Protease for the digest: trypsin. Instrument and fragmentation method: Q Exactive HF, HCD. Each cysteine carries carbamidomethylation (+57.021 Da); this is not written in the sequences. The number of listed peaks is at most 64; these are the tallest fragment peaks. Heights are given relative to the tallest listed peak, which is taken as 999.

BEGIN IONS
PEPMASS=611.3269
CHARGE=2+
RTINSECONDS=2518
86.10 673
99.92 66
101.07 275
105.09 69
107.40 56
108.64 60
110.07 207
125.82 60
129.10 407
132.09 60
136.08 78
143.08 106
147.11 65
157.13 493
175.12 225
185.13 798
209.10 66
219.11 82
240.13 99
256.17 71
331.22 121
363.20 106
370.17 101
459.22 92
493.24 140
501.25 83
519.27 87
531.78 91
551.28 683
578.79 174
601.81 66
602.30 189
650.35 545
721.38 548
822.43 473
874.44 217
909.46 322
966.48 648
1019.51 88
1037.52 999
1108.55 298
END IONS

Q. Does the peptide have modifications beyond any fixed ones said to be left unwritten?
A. The answer is no.

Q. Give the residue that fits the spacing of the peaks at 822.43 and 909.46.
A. The gap comes to 87.03. The residue that fits is serine (S), residue mass 87.03.

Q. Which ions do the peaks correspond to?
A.
Imm-L/I	86.10
int(AA)	143.08
a2	157.13
y1	175.12
b2	185.13
b3	256.17
y3	363.20
y11^2+	519.27
y5	551.28
y6	650.35
y7	721.38
y8	822.43
y9	909.46
y10	966.48
y11-H2O	1019.51
y11	1037.52
y12	1108.55

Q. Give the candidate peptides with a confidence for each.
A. IAAGSTAVSTSTR - very high

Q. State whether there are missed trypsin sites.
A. No site was missed.

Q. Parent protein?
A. Aconitate hydratase B (acnB, A0A944M5U5, Candidatus Thiodiazotropha), residues 778 to 790.

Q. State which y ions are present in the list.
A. y1, y3, y5, y6, y7, y8, y9, y10, y11 and y12.

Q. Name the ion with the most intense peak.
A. The signal at m/z 1037.52 is annotated y11: the last 11 residues (AGSTAVSTSTR), charge 1+.